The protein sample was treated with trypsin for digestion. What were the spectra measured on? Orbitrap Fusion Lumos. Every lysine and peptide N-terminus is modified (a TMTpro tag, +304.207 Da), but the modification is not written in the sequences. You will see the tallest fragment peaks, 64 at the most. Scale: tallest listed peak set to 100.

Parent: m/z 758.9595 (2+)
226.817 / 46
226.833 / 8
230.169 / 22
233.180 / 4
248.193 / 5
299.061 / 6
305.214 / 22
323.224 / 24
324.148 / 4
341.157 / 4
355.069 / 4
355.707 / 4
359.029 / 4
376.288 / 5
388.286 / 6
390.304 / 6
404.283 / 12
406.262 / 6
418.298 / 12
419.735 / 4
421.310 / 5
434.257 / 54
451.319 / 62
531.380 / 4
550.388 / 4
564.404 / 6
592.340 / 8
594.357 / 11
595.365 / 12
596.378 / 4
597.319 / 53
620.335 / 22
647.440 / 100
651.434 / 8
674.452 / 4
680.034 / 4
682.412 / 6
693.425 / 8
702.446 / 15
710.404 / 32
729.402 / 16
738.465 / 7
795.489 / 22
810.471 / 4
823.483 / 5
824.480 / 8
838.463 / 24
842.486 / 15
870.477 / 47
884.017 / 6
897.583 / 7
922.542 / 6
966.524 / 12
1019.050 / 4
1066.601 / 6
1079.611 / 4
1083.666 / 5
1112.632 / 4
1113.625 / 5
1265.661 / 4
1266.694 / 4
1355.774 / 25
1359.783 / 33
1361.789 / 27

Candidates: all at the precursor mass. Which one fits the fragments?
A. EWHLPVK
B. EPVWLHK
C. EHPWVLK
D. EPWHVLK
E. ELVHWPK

Answer: A

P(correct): 85%
Peak assignments:
y(3)	647.44
y(1)	451.32
b(1)	434.26
b(4)	870.48
tag ion	305.21
b(2)	620.34
a(3)	729.40
a(4)	842.49
a(2)	592.34
y(5)	897.58
a(1)	406.26
b(6)	1066.60
y(6)	1083.67
y(2)	550.39